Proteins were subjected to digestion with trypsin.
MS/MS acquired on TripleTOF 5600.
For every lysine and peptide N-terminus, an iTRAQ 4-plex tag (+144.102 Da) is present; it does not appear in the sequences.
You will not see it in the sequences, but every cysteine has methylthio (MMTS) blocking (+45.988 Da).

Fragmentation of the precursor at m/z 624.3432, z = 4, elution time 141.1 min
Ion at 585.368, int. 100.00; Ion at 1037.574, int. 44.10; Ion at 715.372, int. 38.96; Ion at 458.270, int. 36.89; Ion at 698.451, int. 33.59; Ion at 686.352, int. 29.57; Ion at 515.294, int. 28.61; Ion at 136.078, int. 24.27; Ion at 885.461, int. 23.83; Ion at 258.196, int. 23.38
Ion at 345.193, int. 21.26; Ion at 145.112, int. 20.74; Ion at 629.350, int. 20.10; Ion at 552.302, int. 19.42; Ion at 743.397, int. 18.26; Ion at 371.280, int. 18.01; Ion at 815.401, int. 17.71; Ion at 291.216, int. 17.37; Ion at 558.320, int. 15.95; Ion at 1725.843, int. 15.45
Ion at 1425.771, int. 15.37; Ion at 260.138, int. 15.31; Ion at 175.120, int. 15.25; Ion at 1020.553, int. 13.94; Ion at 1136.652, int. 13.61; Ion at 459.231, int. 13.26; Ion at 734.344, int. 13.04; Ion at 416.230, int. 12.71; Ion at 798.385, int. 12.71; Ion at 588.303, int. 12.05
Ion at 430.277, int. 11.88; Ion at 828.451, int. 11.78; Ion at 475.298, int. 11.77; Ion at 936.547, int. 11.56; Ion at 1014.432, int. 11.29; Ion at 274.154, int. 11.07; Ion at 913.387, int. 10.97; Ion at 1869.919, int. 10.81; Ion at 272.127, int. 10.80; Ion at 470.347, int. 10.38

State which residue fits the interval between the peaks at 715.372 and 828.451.
The distance between the peaks is 113.079, which fits the residue mass of leucine or isoleucine (L/I), 113.084.

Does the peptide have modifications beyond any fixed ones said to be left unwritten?
No, nothing to report.

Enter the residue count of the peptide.
21 residues in total.

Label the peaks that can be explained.
175.120 = y1 +R; 936.547 = y7; 1037.574 = y8 +T; 1136.652 = y9 +V; 1425.771 = y12 +GMT; 274.154 = b1 +E; 345.193 = b2 +A; 458.270 = b3 +L; 715.372 = b5 +QE; 828.451 = b6 +L; 1020.553 = y8-NH3; 430.277 = a3

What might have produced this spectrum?
EALQELGLAGMTVTEVKGFGR
Reliability: 0.99

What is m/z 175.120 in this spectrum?
m/z: 175.120 | Ion: y1 | Description: the last residue (R), charge 1+

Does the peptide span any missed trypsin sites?
After K17; 1 in total.

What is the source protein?
P-II family nitrogen regulator (DN052_06085, A0A2W1KL47), residues 18 to 38 (shared; other genes: 1).